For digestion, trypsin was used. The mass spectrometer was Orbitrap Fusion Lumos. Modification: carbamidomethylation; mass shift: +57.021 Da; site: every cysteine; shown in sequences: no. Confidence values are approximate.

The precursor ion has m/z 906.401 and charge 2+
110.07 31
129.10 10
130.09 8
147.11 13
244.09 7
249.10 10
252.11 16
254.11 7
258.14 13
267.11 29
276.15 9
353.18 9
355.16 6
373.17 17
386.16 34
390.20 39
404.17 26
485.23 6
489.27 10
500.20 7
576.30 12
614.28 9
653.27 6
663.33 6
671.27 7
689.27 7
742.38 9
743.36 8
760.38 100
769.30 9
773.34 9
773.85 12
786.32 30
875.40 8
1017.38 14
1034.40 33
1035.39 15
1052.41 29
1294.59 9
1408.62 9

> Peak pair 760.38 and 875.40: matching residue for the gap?
The residue matching the gap of 115.02 is aspartate (D), residue mass 115.03.

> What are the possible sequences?
1. EHHNGNFTDPSSVNEK: secure, 99%

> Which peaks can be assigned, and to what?
147.11 [y1+], 276.15 [y2+], 390.20 [y3+], 489.27 [y4+], 576.30 [y5+], 663.33 [y6+], 760.38 [y7+], 875.40 [y8+], 1294.59 [y12+], 1408.62 [y13+], 773.34 [y14++], 267.11 [b2+], 404.17 [b3+], 689.27 [b6+], 1052.41 [b9+], 129.10 [y1-H2O+], 130.09 [y1-NH3+], 258.14 [y2-H2O+], 373.17 [y3-NH3+], 742.38 [y7-H2O+], 743.36 [y7-NH3+], 249.10 [b2-H2O+], 386.16 [b3-H2O+], 500.20 [b4-H2O+], 671.27 [b6-H2O+], 1034.40 [b9-H2O+], 1035.39 [b9-NH3+], 653.27 [b12-H2O++], 244.09 [NE internal], 252.11 [HN internal], 485.23 [PSSVN internal], 614.28 [PSSVNE internal], 110.07 [imm(H)]

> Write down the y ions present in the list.
y1, y2, y3, y4, y5, y6, y7, y8, y12, y13 and y14.

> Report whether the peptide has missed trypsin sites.
It has none.

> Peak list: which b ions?
b2, b3, b6 and b9.